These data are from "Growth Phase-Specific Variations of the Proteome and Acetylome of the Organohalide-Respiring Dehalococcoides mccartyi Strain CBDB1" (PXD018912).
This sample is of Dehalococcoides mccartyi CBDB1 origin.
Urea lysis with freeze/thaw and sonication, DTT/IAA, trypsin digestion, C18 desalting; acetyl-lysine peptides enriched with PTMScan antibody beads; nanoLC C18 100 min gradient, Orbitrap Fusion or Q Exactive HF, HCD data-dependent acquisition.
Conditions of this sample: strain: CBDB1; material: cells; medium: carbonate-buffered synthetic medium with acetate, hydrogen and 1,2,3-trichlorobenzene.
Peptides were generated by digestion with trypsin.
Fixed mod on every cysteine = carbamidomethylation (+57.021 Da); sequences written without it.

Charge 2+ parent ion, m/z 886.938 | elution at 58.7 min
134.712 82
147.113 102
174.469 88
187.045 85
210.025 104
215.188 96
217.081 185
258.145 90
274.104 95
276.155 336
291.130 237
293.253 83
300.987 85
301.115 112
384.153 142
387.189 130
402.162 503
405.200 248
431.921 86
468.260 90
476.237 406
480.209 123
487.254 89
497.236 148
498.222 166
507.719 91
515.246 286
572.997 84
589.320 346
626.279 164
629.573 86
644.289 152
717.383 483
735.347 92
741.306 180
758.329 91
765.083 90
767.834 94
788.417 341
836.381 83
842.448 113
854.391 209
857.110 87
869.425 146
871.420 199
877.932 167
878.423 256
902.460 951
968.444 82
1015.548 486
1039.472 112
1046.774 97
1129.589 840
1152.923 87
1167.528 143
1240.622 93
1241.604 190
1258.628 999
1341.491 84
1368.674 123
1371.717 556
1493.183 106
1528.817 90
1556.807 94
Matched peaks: y1 +K at 147.113, y2 +E at 276.155, y3 +E at 405.200, y4 +A at 476.237, y5 +L at 589.320, y6 +Q at 717.383, y7 +A at 788.417, y8 +N at 902.460, y9 +L at 1015.548, y10 +N at 1129.589, y11 +E at 1258.628, y12 +L at 1371.717, y14 +GQ at 1556.807, b2 +TD at 217.081, b3 +G at 274.104, b4 +Q at 402.162, b5 +L at 515.246, b6 +E at 644.289, b7 +N at 758.329, b8 +L at 871.420, b13 at 1368.674, y2-H2O at 258.145, y3-H2O at 387.189, y11-H2O at 1240.622, y11-NH3 at 1241.604, b4-H2O at 384.153, b5-H2O at 497.236, b5-NH3 at 498.222, b6-H2O at 626.279, b7-NH3 at 741.306, b8-NH3 at 854.391, b9-NH3 at 968.444, b10-NH3 at 1039.472, b11-NH3 at 1167.528, a5 at 487.254, precursor-H2O++ at 877.932, precursor-NH3++ at 878.423, int. DGQ at 301.115
Sequences that fit:
* TDGQLENLNAQLAEEK (confidence 99%)
Mods: none
Molecular formula: C73H121N21O30
Intensity explained: 80%
Cleavages seen: 14 of 15
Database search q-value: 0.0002
From protein: Protein GrpE (grpE, A0A916KN20)
Measured neutral mass: 1771.861 Da
Residues whose order the peaks leave open: T1-D2